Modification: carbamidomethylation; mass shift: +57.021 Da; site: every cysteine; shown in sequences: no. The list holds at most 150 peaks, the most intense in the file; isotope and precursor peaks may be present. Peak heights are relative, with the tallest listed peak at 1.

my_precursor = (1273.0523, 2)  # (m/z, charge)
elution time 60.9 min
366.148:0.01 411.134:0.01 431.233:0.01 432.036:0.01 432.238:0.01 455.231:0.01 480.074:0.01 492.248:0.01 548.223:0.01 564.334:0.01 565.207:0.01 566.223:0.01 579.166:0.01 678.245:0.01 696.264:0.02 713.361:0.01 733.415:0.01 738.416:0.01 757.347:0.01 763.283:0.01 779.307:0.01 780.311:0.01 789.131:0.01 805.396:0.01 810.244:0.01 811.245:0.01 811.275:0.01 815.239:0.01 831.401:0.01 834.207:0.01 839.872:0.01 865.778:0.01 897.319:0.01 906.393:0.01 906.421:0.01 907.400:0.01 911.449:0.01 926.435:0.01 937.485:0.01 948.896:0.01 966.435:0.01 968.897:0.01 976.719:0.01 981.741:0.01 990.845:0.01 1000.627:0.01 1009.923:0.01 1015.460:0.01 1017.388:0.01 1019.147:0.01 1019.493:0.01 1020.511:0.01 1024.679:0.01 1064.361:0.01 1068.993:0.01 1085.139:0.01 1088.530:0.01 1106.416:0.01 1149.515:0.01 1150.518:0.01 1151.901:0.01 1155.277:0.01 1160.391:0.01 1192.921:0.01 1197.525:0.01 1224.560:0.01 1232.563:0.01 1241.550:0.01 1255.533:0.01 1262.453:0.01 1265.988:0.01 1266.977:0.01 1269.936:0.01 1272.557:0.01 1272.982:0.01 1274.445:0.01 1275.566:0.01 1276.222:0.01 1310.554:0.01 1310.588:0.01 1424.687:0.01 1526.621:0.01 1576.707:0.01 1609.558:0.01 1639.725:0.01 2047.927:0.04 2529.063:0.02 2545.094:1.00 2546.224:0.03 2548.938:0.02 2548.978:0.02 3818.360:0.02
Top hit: SCYSPTPLLSEDTCENM(+15.99)LQGAR
How sure: 0.60
Precursor neutral mass: 2544.090 Da
Annotated peaks:
  411.134 b3
  431.233 y4
  678.245 b6-H2O
  696.264 b6
  805.396 y7
  906.393 b8
  907.400 b8 isotope
  1015.460 y18-H2O 2+
  1019.493 b9
  1149.515 y20 2+
  1310.554 y11
  1526.621 y13
  1639.725 y14
  2047.927 y18
  2545.094 precursor

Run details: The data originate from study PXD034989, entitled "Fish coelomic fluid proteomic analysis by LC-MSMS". Protease: trypsin. Spectra were acquired on timsTOF Pro.